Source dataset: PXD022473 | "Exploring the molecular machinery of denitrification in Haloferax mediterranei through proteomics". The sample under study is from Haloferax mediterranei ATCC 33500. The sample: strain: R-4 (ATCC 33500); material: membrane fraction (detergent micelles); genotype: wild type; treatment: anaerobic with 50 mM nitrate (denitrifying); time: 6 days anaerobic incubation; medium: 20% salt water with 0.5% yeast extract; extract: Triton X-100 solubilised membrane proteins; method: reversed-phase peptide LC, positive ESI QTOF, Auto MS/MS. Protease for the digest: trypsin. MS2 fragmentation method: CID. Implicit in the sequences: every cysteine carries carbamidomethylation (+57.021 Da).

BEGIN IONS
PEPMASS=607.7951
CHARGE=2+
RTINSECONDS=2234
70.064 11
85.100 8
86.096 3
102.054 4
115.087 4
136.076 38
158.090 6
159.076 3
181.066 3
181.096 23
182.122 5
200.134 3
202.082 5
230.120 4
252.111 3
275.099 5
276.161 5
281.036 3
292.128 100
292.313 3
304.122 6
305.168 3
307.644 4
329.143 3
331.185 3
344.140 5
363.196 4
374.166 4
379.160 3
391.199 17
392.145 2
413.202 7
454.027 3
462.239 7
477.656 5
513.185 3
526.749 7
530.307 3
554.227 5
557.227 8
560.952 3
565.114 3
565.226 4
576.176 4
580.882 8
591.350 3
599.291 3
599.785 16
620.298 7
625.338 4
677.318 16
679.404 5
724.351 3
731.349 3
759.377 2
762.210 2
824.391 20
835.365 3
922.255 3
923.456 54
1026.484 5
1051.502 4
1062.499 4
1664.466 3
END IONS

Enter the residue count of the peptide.
Peptide length = 10 residues.

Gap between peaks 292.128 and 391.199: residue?
Measured gap 99.071 versus residue mass 99.068: a match to valine (V).

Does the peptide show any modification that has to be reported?
No modifications to list.

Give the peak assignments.
102.05: immonium E; 136.08: immonium Y; 158.09: y1-NH3; 275.10: b2-NH3; 276.16: y2; 292.13: b2; 363.20: y3; 374.17: b3-NH3; 391.20: b3; 462.24: y8++; 599.29: p-NH3++; 620.30: y5; 677.32: y6; 824.39: y7; 835.37: b7-NH3; 923.46: y8; 1051.50: y9

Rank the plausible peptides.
{"YQVFGEQSTR": "high, 99%"}